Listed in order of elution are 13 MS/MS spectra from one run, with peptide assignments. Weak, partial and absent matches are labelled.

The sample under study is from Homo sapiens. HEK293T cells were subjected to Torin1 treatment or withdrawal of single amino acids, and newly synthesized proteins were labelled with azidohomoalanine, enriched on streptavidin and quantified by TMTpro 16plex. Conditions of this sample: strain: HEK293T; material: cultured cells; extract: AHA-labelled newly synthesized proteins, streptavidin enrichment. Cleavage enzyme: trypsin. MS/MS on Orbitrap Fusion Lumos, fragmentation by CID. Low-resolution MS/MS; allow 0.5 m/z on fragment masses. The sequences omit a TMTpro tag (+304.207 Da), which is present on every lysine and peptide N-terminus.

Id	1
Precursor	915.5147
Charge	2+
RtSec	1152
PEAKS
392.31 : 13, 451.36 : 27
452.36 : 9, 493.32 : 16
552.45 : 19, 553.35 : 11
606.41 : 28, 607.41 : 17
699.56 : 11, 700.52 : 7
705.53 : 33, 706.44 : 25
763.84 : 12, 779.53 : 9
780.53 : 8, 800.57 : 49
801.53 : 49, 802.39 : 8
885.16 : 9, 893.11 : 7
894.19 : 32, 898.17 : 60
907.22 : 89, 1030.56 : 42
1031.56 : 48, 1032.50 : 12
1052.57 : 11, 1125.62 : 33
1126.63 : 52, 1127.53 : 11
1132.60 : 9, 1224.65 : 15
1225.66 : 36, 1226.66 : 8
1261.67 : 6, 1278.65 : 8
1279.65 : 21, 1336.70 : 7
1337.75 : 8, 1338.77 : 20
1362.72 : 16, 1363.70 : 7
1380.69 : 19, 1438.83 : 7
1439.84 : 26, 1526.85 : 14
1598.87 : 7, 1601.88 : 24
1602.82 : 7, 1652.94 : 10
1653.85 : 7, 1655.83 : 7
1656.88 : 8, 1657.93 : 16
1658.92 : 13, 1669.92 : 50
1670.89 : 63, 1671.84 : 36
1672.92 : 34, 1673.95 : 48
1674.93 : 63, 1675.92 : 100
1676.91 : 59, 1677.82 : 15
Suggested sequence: STLVGH[+15.9949]DTFTK (fair)
Marked peaks: y1 451.36, y2 552.45, y3 699.56, y4 800.57, y7 1125.62, y8 1224.65, y9 1337.75, y10 1438.83, b1 392.31, b2 493.32, b3 606.41, b4 705.53, b7 1030.56, b9 1278.65, b9-NH3 1261.67, y1 isotope 452.36

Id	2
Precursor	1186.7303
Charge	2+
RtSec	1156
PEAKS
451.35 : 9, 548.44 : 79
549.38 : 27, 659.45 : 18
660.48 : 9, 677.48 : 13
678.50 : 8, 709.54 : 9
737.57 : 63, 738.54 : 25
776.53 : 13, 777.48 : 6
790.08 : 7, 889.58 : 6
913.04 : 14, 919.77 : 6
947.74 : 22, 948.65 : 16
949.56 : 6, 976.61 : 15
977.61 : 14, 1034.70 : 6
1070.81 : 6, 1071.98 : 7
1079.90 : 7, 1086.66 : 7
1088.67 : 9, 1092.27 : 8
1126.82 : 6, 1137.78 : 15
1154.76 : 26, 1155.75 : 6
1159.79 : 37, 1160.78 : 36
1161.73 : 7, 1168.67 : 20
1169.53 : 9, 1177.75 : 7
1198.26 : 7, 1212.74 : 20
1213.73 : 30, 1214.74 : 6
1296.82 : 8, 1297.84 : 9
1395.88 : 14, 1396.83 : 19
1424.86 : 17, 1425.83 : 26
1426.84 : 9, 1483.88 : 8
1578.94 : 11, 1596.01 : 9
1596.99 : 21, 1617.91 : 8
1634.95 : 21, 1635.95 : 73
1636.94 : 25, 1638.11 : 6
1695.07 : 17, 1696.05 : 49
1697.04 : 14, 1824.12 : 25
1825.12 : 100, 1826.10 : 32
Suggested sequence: KPLPDHVSIVEPK via the M+1 peak (firm)
Bond coverage: 10 of 12
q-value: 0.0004
Marked peaks: y1 451.35, y2 548.44, y3 677.48, y4 776.53, y5 889.58, y6 976.61, y8 1212.74, y10 1424.86, y12 1634.95, b1 737.57, b3 947.74, b5 1159.79, b6 1296.82, b7 1395.88, b9 1596.01, b10 1695.07, b11 1824.12, y3-H2O 659.45, y12-NH3 1617.91, b9-NH3 1578.94, a1 709.54, a3 919.77, y2 isotope 549.38, b1 isotope 738.54, y4 isotope 777.48, b3 isotope 948.65

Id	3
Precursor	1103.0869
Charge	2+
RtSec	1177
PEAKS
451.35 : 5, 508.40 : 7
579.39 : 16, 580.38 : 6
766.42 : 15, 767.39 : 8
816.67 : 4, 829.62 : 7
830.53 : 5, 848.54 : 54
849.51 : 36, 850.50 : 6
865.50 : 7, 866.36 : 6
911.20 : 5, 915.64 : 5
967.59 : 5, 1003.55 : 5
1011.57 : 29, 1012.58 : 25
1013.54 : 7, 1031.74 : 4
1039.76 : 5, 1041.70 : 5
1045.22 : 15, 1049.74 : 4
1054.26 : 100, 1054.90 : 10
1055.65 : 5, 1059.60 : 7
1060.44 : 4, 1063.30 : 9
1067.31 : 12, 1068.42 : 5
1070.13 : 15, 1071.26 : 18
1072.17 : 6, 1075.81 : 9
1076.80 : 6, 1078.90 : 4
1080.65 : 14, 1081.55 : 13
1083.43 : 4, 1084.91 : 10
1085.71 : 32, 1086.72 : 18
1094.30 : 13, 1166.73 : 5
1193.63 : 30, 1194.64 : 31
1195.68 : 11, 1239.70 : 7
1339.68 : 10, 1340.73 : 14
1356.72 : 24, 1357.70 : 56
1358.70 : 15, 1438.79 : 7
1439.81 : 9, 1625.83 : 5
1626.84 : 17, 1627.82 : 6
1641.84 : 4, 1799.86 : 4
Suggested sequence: TSASDVTN[+0.9840]IYPGDAGK (good)
Bond coverage: 10 of 15
Marked peaks: y1 451.35, y2 508.40, y3 579.39, y6 848.54, y7 1011.57, y9 1239.70, y10 1340.73, y11 1439.81, y13 1641.84, y15 1799.86, b5 766.42, b6 865.50, b9 1194.64, b10 1357.70, b13 1626.84, b10-H2O 1339.68, a9 1166.73, precursor-H2O 2+ 1094.30, y3 isotope 580.38, b5 isotope 767.39, y6 isotope 849.51, b9 isotope 1195.68, b10 isotope 1358.70, b13 isotope 1627.82

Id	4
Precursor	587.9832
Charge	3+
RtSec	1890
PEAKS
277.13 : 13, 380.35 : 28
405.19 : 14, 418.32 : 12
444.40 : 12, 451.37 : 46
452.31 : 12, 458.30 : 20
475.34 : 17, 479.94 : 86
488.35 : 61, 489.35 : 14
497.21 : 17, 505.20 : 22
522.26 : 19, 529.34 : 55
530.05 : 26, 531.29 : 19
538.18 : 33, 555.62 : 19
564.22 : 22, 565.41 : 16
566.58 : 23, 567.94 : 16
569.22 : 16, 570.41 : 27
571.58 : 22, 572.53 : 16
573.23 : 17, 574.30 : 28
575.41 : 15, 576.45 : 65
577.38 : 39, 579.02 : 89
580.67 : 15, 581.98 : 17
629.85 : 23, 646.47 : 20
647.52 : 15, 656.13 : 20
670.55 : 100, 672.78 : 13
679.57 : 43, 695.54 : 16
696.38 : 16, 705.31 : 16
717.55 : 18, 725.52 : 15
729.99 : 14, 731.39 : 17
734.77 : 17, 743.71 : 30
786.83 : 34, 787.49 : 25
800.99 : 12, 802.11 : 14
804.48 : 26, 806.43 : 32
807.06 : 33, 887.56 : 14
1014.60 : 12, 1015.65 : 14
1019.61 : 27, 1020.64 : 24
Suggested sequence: AQAALQAVNSVQSGN (good)
Bond coverage: 8 of 14
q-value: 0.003
Marked peaks: y3 277.13, y4 405.19, y7 705.31, y8 804.48, b4 646.47, b6 887.56, b7 2+ 479.94, b8 2+ 529.34, b10 2+ 629.85, b11 2+ 679.57, b12 2+ 743.71, b13 2+ 786.83, y6-H2O 573.23, b11-H2O 2+ 670.55, b14-H2O 2+ 806.43

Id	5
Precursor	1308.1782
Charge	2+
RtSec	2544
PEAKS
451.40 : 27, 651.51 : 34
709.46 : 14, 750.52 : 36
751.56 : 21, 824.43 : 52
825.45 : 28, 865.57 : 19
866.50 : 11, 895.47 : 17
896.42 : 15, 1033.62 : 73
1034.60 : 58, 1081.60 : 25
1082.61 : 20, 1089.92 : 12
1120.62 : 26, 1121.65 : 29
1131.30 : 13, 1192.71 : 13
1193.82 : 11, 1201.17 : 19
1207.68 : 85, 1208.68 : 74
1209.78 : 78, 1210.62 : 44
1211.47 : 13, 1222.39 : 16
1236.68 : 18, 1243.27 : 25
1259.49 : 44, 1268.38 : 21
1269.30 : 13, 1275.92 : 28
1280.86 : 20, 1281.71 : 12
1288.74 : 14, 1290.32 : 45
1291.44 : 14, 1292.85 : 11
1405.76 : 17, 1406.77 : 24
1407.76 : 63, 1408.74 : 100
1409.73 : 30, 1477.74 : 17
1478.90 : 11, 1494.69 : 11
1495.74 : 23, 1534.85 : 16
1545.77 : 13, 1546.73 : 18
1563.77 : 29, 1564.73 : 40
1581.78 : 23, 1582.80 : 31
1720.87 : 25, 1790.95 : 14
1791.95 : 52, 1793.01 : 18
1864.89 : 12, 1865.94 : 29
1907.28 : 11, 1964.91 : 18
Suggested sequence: EFQDAGEQ[+0.9840]VVSSPADVAEK (tentative); or EFQDAGEQVVSSPADVAEK via the M+1 peak (speculative)
Marked peaks (first sequence): y1 451.40, y3 651.51, y4 750.52, y5 865.57, y7 1033.62, y8 1120.62, y9 1207.68, y11 1405.76, y12 1534.85, y14 1720.87, y15 1791.95, b3 709.46, b4 824.43, b5 895.47, b7 1081.60, b10 1408.74, b11 1495.74, b12 1582.80, b15 1865.94, b16 1964.91, y10-H2O 1288.74, b8-H2O 1192.71, b11-H2O 1477.74, b12-H2O 1564.73, y4 isotope 751.56, b4 isotope 825.45, y5 isotope 866.50, y7 isotope 1034.60, b7 isotope 1082.61, b8-H2O isotope 1193.82, y9 isotope 1208.68, b10 isotope 1409.73, b11-H2O isotope 1478.90, y15 isotope 1793.01

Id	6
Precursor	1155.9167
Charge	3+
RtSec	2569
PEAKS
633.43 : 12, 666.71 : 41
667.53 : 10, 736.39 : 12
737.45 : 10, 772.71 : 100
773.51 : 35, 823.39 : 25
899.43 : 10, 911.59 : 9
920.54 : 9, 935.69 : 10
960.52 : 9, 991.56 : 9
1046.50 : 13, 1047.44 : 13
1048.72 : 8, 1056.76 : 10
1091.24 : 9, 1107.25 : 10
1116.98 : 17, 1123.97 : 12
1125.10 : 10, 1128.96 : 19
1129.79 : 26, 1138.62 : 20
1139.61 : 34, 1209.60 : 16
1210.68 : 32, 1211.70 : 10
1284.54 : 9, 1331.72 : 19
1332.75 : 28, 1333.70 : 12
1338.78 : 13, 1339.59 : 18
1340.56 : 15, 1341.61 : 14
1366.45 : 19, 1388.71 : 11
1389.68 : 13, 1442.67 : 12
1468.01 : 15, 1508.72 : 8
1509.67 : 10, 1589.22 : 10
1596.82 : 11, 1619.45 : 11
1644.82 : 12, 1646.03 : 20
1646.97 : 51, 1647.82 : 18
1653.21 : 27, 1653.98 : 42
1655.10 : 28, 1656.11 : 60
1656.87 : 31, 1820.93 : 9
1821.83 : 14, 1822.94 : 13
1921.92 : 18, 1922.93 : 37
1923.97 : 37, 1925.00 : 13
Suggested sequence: SQSEYKPDTPQSGLEYSGIQ[+0.9840]ELEDR (good)
Bond coverage: 14 of 24
Marked peaks: y8 960.52, y9 1047.44, y10 1210.68, y11 1339.59, y13 1509.67, y14 1596.82, y16 1821.83, y16 2+ 911.59, y17 1922.93, y20 2+ 1284.54, b4 736.39, b5 899.43, b6 1331.72, b6 2+ 666.71, b8 2+ 772.71, b9 1644.82, b11 2+ 935.69, b15 2+ 1128.96, b19 2+ 1338.78, b21 2+ 1468.01, b23 2+ 1589.22, y10 isotope 1211.70, y11 isotope 1340.56, y16 isotope 1822.94, y17 isotope 1923.97

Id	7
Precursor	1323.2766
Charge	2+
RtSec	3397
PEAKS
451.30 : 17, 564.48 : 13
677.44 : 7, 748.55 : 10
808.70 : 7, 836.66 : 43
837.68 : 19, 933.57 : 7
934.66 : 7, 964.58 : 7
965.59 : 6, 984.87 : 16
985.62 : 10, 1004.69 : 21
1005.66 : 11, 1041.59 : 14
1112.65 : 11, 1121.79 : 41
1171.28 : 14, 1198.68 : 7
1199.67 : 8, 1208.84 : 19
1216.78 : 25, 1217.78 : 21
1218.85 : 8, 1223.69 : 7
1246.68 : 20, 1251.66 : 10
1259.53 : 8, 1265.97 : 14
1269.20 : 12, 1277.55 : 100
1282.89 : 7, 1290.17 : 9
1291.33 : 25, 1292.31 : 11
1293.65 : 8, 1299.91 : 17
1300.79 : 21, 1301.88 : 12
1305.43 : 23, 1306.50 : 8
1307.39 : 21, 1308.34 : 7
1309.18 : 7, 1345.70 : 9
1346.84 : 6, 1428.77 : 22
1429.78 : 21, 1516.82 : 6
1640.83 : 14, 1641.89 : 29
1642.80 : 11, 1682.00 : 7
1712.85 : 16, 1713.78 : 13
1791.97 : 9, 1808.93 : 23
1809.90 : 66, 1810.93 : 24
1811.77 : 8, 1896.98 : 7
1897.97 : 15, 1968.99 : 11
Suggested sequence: VKPAPDETSFSEALLK via the M+1 peak (firm)
Bond coverage: 10 of 15
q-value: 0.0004
Marked peaks: y1 451.30, y2 564.48, y3 677.44, y4 748.55, y6 964.58, y9 1299.91, y10 1428.77, y12 1640.83, y14 1808.93, b2 836.66, b3 933.57, b4 1004.69, b6 1216.78, b7 1345.70, b12 1896.98, y14-NH3 1791.97, b6-NH3 1199.67, b9-NH3 1516.82, a2 808.70, b2 isotope 837.68, b4 isotope 1005.66, b6 isotope 1217.78, b7 isotope 1346.84

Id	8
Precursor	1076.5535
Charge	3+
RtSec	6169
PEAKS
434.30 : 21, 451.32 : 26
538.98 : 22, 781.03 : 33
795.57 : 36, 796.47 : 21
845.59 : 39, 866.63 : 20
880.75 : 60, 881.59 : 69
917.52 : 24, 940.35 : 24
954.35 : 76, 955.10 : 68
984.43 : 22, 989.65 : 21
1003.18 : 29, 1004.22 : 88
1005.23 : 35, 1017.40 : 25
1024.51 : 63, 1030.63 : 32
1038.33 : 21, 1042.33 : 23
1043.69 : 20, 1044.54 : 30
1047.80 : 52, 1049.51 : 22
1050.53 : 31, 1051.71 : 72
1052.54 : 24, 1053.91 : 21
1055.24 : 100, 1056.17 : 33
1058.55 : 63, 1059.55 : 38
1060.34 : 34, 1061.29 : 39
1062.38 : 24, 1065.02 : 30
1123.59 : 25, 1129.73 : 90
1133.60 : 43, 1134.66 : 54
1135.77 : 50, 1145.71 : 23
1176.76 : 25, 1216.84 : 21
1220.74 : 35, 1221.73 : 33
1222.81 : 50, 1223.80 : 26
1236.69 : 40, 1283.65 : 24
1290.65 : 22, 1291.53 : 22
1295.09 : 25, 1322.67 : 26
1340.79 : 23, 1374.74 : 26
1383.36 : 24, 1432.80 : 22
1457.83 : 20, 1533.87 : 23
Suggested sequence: ELPSEQ[+0.9840]QEQWEAFVSGPLAETNK via the M+1 peak (tentative); or ELPSEQQEQ[+0.9840]WEAFVSGPLAETNK via the M+1 peak (speculative); or ELPSEQQ[+0.9840]EQWEAFVSGPLAETNK via the M+1 peak (speculative)
Marked peaks (first sequence): y1 451.32, y4 795.57, y5 866.63, y7 2+ 538.98, y8 1133.60, y9 1220.74, y21 2+ 1340.79, b6 989.65, b9 1374.74, b11 2+ 845.59, b12 2+ 880.75, b13 2+ 954.35, b14 2+ 1004.22, b15 2+ 1047.80, b19 2+ 1216.84, b21-H2O 2+ 1322.67, y4 isotope 796.47, y9 isotope 1221.73

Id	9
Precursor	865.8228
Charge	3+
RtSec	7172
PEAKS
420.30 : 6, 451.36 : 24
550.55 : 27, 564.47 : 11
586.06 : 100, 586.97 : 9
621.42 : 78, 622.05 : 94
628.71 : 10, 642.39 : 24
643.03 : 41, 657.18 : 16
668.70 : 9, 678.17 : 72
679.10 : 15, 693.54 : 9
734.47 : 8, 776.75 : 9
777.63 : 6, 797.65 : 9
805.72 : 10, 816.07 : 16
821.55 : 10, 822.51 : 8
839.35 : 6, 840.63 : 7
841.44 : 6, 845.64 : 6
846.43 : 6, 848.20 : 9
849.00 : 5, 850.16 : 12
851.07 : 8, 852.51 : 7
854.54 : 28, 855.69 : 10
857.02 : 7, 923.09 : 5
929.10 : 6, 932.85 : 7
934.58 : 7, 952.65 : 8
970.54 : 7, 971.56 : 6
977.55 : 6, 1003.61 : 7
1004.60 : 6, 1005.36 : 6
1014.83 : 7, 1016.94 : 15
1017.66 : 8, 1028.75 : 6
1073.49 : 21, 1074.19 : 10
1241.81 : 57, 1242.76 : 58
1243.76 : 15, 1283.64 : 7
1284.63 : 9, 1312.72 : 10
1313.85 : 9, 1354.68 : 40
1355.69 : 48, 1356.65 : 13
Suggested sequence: HSYFMEAIAPPLLQELK (firm)
Bond coverage: 11 of 16
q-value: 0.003
Marked peaks: y1 451.36, y2 564.47, y3 693.54, y4 821.55, y5 934.58, y8 1241.81, y8 2+ 621.42, y9 1312.72, y9 2+ 657.18, b4 839.35, b4 2+ 420.30, b5 970.54, b6 2+ 550.55, b7 2+ 586.06, b8 1283.64, b8 2+ 642.39, b9 1354.68, b9 2+ 678.17, b15 2+ 1016.94, b16 2+ 1073.49, y9 isotope 1313.85

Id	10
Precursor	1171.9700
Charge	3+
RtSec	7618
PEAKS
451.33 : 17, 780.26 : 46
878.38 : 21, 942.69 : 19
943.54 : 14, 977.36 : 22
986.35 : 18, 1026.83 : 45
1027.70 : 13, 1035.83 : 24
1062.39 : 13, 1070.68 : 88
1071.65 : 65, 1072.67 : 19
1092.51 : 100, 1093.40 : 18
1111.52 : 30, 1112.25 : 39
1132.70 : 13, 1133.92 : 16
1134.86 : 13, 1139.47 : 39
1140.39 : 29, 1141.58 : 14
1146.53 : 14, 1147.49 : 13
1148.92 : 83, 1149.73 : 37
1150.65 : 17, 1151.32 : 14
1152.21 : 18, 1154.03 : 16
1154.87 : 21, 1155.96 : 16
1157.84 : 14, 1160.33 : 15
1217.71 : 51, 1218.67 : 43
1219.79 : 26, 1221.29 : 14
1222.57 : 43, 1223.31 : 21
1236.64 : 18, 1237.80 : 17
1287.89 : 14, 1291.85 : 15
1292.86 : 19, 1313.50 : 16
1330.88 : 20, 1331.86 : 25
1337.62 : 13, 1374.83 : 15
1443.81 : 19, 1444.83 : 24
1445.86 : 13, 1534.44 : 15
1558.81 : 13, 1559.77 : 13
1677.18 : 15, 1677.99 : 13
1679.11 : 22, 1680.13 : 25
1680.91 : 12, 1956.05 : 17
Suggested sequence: TSESVLSVEHGQ[+0.9840]PVESVLLFPSGGLLVSAGGR (fair); or TSESVLSVEHGQPVESVLLFPSGGLLVSAGGR via the M+1 peak (speculative)
Marked peaks (first sequence): y12 1070.68, y13 1217.71, y14 1330.88, y15 1443.81, y23 2+ 1139.47, b9 1236.64, b14 2+ 878.38, b18 2+ 1092.51, b19 2+ 1148.92, b20 2+ 1222.57, b27 2+ 1534.44, y22-H2O 2+ 1062.39, y12 isotope 1071.65, y13 isotope 1218.67, b9 isotope 1237.80

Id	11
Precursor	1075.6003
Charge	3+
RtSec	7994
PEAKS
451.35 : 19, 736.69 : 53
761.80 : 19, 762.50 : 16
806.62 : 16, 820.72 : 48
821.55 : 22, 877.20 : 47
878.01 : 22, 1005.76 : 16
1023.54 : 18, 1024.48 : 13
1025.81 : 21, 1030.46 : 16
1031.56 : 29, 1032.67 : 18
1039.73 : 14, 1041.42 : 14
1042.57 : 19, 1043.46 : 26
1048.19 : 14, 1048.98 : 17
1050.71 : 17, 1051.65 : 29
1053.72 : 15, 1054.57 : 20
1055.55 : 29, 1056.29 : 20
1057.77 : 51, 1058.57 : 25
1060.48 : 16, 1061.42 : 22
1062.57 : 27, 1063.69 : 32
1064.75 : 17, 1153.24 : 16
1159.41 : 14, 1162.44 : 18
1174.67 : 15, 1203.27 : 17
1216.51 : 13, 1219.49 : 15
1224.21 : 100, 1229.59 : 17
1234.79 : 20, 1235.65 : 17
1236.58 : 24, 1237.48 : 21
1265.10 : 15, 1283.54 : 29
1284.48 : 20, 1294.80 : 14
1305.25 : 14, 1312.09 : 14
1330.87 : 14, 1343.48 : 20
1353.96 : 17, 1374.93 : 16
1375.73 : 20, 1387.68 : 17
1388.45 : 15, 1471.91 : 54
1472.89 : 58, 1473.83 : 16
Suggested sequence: DHYIFSVESTGVLPPDVLVSEAIK via the M+1 peak (tentative)
Marked peaks: y1 451.35, y7 1063.69, y10 1374.93, y11 1471.91, y11 2+ 736.69, b12 2+ 820.72, b13 2+ 877.20, b16 2+ 1031.56, b22 2+ 1330.87, b23 2+ 1387.68, y7 isotope 1064.75, y11 isotope 1472.89

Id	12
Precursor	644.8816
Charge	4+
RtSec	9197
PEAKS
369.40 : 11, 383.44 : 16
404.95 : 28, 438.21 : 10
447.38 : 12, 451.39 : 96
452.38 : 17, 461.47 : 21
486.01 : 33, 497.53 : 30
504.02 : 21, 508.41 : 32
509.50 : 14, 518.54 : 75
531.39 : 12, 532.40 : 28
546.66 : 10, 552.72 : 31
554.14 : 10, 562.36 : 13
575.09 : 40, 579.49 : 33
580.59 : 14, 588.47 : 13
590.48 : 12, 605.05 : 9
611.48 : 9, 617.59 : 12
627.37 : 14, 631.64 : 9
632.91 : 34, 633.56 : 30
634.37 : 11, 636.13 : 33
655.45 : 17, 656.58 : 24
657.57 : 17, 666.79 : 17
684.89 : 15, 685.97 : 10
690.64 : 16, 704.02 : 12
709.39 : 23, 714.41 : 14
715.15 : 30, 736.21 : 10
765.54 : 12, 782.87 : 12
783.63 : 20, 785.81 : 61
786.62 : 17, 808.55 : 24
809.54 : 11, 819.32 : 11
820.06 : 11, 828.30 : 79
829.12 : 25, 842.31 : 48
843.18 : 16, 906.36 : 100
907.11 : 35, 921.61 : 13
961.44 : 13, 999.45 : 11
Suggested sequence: TLAFAIPMIHAVLQWQK via the M+1 peak (good); or TLAFAIPMIHAVLQ[+0.9840]WQK (speculative)
Bond coverage: 9 of 16
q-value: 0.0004
Marked peaks (first sequence): y1 451.39, y2 579.49, y3 765.54, y5 2+ 504.02, y11 2+ 828.30, y11 3+ 552.72, b3 590.48, b5 808.55, b6 921.61, b11 2+ 736.21, b12 2+ 785.81, b13 2+ 842.31, b14 2+ 906.36, b15 2+ 999.45, a3 or y2-NH3 562.36, y1 isotope 452.38, y2 isotope 580.59, b5 isotope 809.54

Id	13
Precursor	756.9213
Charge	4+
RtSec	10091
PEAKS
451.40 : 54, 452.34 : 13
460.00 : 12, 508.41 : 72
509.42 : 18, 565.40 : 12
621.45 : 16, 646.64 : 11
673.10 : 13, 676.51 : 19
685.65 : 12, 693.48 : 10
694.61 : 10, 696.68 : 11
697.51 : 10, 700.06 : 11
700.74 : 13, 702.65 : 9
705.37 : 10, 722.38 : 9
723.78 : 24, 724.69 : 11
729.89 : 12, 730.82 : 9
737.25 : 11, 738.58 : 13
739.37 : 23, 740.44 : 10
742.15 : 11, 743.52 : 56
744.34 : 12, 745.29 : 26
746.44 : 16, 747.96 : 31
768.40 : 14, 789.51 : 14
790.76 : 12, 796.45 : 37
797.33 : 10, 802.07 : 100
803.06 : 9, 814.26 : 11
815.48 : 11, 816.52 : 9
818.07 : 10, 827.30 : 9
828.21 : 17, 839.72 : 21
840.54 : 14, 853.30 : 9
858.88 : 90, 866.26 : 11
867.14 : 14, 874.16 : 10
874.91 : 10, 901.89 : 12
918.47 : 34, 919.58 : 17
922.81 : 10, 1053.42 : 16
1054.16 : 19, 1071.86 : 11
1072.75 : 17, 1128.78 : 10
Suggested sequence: TAQAIEPYITNFFNQVLM[+15.9949]LGK via the M+2 peak (fair); or TAQAIEPYITNFFN[+0.9840]QVLM[+15.9949]LGK via the M+1 peak (speculative); or TAQAIEPYITN[+0.9840]FFNQVLM[+15.9949]LGK via the M+1 peak (speculative)
Marked peaks (first sequence): y1 451.40, y2 508.41, y3 621.45, y4 768.40, b4 676.51, b5 789.51, b6 918.47, b16 2+ 1071.86, y1 isotope 452.34, y2 isotope 509.42, b6 isotope 919.58